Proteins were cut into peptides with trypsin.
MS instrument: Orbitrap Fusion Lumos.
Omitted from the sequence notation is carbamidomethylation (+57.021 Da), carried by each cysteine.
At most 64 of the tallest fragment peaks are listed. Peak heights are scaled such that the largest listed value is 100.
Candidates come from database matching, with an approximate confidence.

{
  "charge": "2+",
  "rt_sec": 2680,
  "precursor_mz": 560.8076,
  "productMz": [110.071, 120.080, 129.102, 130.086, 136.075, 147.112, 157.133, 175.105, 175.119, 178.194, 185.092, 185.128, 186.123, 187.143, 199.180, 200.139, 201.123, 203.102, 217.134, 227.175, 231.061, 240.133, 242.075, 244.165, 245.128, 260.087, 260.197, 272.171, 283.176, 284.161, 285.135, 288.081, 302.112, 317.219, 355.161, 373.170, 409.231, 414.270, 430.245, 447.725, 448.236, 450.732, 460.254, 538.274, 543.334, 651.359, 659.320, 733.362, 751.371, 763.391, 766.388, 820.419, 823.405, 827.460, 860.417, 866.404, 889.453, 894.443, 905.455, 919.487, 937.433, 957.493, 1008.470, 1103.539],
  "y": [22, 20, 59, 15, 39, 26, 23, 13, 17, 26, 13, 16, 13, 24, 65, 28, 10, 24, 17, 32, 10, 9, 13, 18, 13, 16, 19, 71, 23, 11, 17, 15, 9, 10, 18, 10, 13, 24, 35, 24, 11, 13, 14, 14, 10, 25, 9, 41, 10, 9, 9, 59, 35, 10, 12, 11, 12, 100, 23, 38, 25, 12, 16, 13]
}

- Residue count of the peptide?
  10 residues long.

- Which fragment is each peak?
  175.119 [y1 +R], 272.171 [y2 +P], 409.231 [y3 +H], 538.274 [y4 +E], 651.359 [y5 +I], 766.388 [y6 +D], 823.405 [y7 +G], 894.443 [y8 +A], 447.725 [y8(2+)], 227.175 [b2 +LL], 199.180 [a2], 110.071 [imm H]

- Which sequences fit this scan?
  LLAGDIEHPR
Certainty: 99%
Close rivals: none found

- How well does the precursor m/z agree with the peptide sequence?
  Since the calculated m/z is 560.8091, the error works out to -2.7 ppm.

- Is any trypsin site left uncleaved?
  No, none.